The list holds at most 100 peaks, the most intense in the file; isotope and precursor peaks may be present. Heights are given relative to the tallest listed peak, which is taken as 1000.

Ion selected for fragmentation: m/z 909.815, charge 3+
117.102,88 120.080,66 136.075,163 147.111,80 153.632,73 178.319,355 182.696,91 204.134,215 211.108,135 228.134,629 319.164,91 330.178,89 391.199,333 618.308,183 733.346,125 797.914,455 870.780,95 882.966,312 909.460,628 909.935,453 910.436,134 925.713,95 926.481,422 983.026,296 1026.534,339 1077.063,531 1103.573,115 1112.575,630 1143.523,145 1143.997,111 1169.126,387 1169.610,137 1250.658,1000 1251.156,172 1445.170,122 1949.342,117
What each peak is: y24^2 1250.658 | y22^2 1112.575 | b2 228.134 | y21^2 1077.063 | y15^2 797.914 | y18^2 926.481 | y23^2 1169.126 | y20^2 1026.534 | b3 391.199 | y17^2 882.966 | y19^2 983.026 | y2 204.134 | y6 618.308 | y24^2 isotope 1251.156 | Imm-Y 136.075 | y11 1143.523 | b2-NH3 211.108 | y7 733.346 | y22-H2O^2 1103.573 | y3 319.164 | y1 147.111
Putative peptide: VQYLATSLSGLPVRVPGQQDGLEN[Deamidated]GK
Probability: 98%
Modifications: deamidation on N24 | Formula: C119H195N33O40 | Calculated mass: 2726.4239 Da | Share of listed intensity explained: 72% | Bond coverage: 15 of 25 | Residues the ladder does not order: V1-Q2, G10-L11, P12-V15, P16-Q19, G21-E23

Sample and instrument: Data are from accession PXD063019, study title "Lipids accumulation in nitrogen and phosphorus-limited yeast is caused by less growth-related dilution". The study covers Yarrowia lipolytica and Rhodotorula toruloides. Experimental condition: strain: IFO0880; material: cells; method: label-free data-dependent acquisition, Orbitrap Fusion Lumos. Digestion of the proteins employed trypsin. Ion dissociation was performed by HCD.